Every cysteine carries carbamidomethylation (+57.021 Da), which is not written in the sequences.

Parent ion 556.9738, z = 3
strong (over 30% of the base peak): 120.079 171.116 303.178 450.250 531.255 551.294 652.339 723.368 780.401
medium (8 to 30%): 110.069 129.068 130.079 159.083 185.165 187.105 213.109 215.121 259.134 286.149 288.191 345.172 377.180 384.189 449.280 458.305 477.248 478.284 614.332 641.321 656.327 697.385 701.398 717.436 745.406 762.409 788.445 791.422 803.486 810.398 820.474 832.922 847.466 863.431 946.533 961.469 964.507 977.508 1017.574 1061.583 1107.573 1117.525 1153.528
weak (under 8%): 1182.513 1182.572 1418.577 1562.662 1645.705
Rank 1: AVLKFASATGATTFAGR
Confidence: secure, 99%
Modifications: none
Chemical formula: C75H121N21O22
Theoretical neutral mass: 1667.8995 Da
Error: +0.0 ppm
Share of listed intensity explained: 44%
Bonds covered: 8 of 16
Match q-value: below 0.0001
Precursor neutral mass: 1667.900 Da
Order not shown by the fragments: A1-V2, L3-S7, A8-T9, A15-R17
Annotated peaks: 303.178 [y3], 450.250 [y4], 551.294 [y5], 652.339 [y6], 723.368 [y7], 780.401 [y8], 171.116 [b2], 717.436 [b7], 946.533 [b10], 1017.574 [b11], 286.149 [y3-17], 863.431 [y9-18], 377.180 [internal-FASA], 120.079 [Imm-F]

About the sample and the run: The sample material stems from Cyprinus carpio. Experimental condition: material: skin mucus; treatment: Ichthyophthirius multifiliis exposure by cohabitation; time: 1 day post-exposure; group: exposed 1 day. The proteins were cleaved with trypsin. What were the spectra measured on? TripleTOF 5600.